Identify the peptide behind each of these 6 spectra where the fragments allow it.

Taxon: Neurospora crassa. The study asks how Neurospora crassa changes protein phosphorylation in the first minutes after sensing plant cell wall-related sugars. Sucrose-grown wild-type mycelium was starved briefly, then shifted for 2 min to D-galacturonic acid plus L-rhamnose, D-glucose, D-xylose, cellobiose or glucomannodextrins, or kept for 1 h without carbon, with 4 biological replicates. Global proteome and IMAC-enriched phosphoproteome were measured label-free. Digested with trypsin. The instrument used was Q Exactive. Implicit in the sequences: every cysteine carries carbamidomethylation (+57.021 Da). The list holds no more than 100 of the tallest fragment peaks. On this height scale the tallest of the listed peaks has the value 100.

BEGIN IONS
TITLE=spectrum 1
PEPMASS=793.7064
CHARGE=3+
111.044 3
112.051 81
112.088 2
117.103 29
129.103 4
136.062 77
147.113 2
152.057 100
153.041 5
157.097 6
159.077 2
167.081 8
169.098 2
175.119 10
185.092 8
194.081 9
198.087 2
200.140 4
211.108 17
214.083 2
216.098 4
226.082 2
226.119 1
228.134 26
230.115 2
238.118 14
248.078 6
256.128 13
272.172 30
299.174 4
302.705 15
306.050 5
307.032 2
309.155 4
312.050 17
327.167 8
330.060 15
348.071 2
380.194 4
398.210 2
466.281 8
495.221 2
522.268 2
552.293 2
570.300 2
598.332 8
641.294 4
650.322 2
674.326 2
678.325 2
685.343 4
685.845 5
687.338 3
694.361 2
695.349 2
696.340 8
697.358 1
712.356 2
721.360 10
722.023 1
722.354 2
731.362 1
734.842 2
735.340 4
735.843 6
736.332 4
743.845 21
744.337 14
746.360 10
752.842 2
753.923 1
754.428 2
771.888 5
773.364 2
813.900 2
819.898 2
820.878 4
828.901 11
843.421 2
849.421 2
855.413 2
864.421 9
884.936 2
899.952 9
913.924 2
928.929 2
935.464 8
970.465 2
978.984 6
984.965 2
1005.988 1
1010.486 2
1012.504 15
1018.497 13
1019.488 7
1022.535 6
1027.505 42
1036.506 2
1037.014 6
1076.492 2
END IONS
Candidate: VQPSAAANTAAGASSSSS(+79.97)RPQTPR, unlikely; or VQPSAAANTAAGASSS(+79.97)SSRPQTPR, unlikely; or VQPSAAANTAAGASS(+79.97)SSSRPQTPR, unlikely; or VQPSAAANTAAGASSSS(+79.97)SRPQTPR, unlikely
Fragment annotation for the first candidate: 1027.505 [y22-H3PO4 2+]; 272.172 [y2]; 228.134 [b2]; 211.108 [b2-NH3]; 238.118 [int(PSA-H2O)]; 256.128 [int(PSA)]; 828.901 [y17-H3PO4 2+]; 175.119 [y1]; 721.360 [b8-H2O]; 899.952 [y19-H3PO4 2+]; 864.421 [y18-H3PO4 2+]; 935.464 [y20-H3PO4 2+]; 327.167 [int(PQT)]; 598.332 [y5]; 978.984 [y21-H3PO4 2+]; 771.888 [y16-H3PO4 2+]; 685.845 [y14-H3PO4 2+]; 200.140 [a2]; 309.155 [int(PQT-H2O)]; 820.878 [y16 2+]; 216.098 [int(GAS)]; 650.322 [y13-H3PO4 2+]; 722.354 [b8-NH3]; 230.115 [int(SAA)]; 112.088 [immonium R-NH3]; 754.428 [y6]; 1076.492 [y22 2+]; 198.087 [int(GAS-H2O)]

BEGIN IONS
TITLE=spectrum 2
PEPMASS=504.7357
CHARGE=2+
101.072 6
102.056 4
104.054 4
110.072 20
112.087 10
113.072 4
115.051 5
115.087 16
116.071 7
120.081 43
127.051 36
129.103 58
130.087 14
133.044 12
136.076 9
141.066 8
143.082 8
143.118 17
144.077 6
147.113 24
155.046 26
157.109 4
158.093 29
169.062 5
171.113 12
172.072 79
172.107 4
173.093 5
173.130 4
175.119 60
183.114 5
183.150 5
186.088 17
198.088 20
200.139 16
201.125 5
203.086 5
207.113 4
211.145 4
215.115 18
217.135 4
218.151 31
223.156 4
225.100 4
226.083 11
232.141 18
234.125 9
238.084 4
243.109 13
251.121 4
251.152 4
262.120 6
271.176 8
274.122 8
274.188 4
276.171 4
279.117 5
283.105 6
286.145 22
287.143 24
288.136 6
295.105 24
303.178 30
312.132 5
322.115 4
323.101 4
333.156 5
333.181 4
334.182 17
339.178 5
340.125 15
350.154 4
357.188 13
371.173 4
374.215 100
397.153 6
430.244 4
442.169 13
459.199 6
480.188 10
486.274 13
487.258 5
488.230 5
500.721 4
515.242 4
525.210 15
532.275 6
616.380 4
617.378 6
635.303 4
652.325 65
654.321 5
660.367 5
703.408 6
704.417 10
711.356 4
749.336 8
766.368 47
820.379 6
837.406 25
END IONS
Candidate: GNANFMAAGR, confident
Mass error: -3.8 ppm; Matched intensity: 54%
Fragment annotation: 374.215 [y4]; 172.072 [b2]; 652.325 [y6]; 175.119 [y1]; 766.368 [y7]; 120.081 [immonium F]; 303.178 [y3]; 158.093 [y1-NH3]; 155.046 [b2-NH3]; 837.406 [y8]; 215.115 [a3]; 232.141 [y2]; 186.088 [int(NA)]; 115.087 [int(AA-CO)]; 340.125 [b4-NH3]; 243.109 [b3]; 357.188 [y4-NH3]; 226.083 [b3-NH3]; 112.087 [immonium R-NH3]; 234.125 [int(NF-CO)]; 143.082 [int(AA)]; 749.336 [y7-NH3]; 274.122 [int(MAA)]; 820.379 [y8-NH3]; 144.077 [a2]; 262.120 [int(NF)]; 279.117 [int(FM)]; 333.156 [int(ANF)]; 203.086 [int(MA)]; 488.230 [y5-NH3]; 104.054 [immonium M]; 251.121 [int(FM-CO)]; 350.154 [int(FMA)]; 225.100 [b3-H2O]; 635.303 [y6-NH3]; 157.109 [y1-H2O]

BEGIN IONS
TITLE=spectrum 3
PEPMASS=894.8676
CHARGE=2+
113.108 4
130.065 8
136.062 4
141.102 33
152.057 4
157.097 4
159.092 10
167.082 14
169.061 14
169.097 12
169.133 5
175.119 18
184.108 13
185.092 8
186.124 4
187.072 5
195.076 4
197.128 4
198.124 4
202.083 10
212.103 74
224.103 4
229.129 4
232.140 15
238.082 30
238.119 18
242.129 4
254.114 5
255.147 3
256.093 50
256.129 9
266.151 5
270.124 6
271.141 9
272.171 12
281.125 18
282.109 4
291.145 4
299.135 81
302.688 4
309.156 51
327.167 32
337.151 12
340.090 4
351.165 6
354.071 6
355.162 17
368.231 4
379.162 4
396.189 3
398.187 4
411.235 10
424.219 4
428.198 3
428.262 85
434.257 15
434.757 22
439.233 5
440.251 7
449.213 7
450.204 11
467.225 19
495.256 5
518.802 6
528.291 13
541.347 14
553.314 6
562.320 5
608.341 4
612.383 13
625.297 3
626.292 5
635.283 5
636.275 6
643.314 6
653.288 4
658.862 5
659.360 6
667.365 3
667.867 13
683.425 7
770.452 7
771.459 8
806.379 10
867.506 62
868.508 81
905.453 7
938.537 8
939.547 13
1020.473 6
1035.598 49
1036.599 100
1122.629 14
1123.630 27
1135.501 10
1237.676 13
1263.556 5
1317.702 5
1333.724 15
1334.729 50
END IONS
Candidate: AST(+79.97)WQDDVYDQQPR, possible; or AS(+79.97)TWQDDVYDQQPR, unlikely
Fragment annotation for the first candidate: 175.119 [y1]; 528.291 [y4]; 272.171 [y2]; 806.379 [y6]; 1135.501 [y9]; 159.092 [immonium W]; 905.453 [y7]; 643.314 [y5]; 1020.473 [y8]; 1263.556 [y10]; 626.292 [y5-NH3]; 340.090 [b3]; 255.147 [y2-NH3]

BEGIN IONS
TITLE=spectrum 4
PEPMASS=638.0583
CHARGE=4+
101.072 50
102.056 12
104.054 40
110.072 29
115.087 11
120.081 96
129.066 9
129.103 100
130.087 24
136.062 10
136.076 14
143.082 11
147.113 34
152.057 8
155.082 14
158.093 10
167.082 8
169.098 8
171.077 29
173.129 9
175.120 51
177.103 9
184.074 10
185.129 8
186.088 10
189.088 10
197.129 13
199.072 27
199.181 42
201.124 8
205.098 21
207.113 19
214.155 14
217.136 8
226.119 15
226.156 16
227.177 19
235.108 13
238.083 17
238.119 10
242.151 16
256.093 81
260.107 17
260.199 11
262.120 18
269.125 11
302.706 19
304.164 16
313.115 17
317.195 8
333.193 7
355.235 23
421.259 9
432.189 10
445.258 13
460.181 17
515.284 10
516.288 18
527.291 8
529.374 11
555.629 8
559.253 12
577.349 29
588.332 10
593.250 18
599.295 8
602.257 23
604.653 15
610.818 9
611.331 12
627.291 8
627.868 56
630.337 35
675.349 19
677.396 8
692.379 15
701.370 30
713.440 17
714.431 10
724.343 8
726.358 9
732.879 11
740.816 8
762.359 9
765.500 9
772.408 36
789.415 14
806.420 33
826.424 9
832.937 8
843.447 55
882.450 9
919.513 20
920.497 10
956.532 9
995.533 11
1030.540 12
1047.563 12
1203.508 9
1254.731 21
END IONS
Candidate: ANT(+79.97)ISHVDTTTMQLIAAANAQAAR, possible; or ANTIS(+79.97)HVDTTTMQLIAAANAQAAR, unlikely; or ANTISHVDT(+79.97)TTMQLIAAANAQAAR, unlikely
Fragment annotation for the first candidate: 843.447 [y9]; 175.120 [y1]; 101.072 [immonium Q]; 104.054 [immonium M]; 772.408 [y8]; 630.337 [y6]; 701.370 [y7]; 110.072 [immonium H]; 602.257 [b11-H2O 2+]; 355.235 [int(QLI)]; 516.288 [y5]; 445.258 [y4]; 269.125 [b3-H3PO4]; 158.093 [a2]; 186.088 [b2]; 826.424 [y9-NH3]; 956.532 [y10]; 1203.508 [b11-H2O]; 740.816 [b13 2+]; 317.195 [y3]

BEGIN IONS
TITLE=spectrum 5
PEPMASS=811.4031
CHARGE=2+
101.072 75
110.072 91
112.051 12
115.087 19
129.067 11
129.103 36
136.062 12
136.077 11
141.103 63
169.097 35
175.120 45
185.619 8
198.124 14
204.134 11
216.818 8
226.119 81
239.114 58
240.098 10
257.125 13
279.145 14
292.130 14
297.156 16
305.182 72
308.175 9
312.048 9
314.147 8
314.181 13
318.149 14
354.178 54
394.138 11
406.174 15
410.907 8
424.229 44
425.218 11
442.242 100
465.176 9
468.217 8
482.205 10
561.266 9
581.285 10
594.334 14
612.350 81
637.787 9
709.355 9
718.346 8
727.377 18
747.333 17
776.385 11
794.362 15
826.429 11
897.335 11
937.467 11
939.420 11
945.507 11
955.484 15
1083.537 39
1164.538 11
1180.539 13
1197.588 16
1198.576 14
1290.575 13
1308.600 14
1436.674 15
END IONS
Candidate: APQQNGAEVDGIHTGK, confident
Mass error: +3.7 ppm; Matched intensity: 73%
Fragment annotation: 442.242 [y4]; 110.072 [immonium H]; 612.350 [y6]; 226.119 [int(PQ)]; 101.072 [immonium Q]; 305.182 [y3]; 141.103 [a2]; 239.114 [int(HT)]; 354.178 [int(PQQ)]; 424.229 [y4-H2O]; 1083.537 [y11]; 129.103 [y1-H2O]; 169.097 [b2]; 727.377 [y7]; 297.156 [b3]; 1197.588 [y12]; 955.484 [y9]; 1436.674 [y14-NH3]; 594.334 [y6-H2O]; 1308.600 [y13-NH3]; 198.124 [int(PQ-CO)]; 279.145 [b3-H2O]; 257.125 [int(QQ)]; 204.134 [y2]; 826.429 [y8]; 937.467 [y9-H2O]; 129.067 [int(GA)]; 425.218 [b4]; 709.355 [y7-H2O]; 468.217 [int(PQQN)]; 718.346 [y14-H2O 2+]

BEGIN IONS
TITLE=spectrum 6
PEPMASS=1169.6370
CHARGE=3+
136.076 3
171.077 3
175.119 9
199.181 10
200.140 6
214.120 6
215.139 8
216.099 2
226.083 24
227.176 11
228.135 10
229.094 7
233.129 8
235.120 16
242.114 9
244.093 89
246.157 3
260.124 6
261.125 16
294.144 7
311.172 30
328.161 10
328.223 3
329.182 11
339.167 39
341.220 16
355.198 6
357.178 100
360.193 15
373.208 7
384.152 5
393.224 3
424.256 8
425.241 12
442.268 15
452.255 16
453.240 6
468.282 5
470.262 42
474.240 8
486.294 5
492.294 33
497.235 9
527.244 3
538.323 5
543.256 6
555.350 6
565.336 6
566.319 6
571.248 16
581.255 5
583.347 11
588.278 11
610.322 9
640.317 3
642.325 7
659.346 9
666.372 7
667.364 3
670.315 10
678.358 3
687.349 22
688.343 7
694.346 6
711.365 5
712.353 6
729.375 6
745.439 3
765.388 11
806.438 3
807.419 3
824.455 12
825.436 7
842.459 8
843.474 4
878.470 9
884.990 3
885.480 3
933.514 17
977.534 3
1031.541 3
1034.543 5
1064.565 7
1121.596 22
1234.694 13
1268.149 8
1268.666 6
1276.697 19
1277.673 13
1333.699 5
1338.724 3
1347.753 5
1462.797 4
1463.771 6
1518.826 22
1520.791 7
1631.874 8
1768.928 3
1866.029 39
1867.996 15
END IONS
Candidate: ENILITSALPYVNNVPHLGNIIGSVLSADVFAR, confident
Mass error: -1.2 ppm; Matched intensity: 76%
Fragment annotation: 357.178 [b3]; 244.093 [b2]; 470.262 [b4]; 339.167 [b3-H2O]; 1866.029 [y18]; 492.294 [y4]; 311.172 [int(NVP)]; 226.083 [b2-H2O]; 1121.596 [y11]; 687.349 [int(PYVNNV)]; 1518.826 [y15]; 1276.697 [y24 2+]; 933.514 [y18 2+]; 235.120 [int(PH)]; 261.125 [int(PY)]; 452.255 [b4-H2O]; 341.220 [int(NIL)]; 360.193 [int(PYV)]; 442.268 [a4]; 1234.694 [y12]; 824.455 [b8-H2O]; 329.182 [a3]; 765.388 [y7]; 583.347 [b5]; 227.176 [int(IL)]; 588.278 [int(PYVNN)]; 199.181 [int(IL-CO)]; 328.161 [int(VNN)]; 228.135 [int(NI)]; 175.119 [y1]; 878.470 [y8]; 242.114 [int(TSA-H2O)]; 233.129 [int(PY-CO)]; 842.459 [b8]; 215.139 [int(IT)]; 825.436 [b8-NH3]; 373.208 [int(ITSA)]; 229.094 [int(NN)]; 1064.565 [y10]; 453.240 [b4-NH3]; 555.350 [a5]; 200.140 [int(NI-CO)]; 566.319 [b5-NH3]; 260.124 [int(TSA)]; 214.120 [int(VN)]; 565.336 [b5-H2O]; 1347.753 [y13]; 1462.797 [y28 2+]; 246.157 [y2]; 667.364 [b6-NH3]; 393.224 [y3]; 977.534 [y9]; 136.076 [immonium Y]; 678.358 [y6]; 328.223 [int(LIT)]; 884.990 [y17 2+]; 216.099 [a2]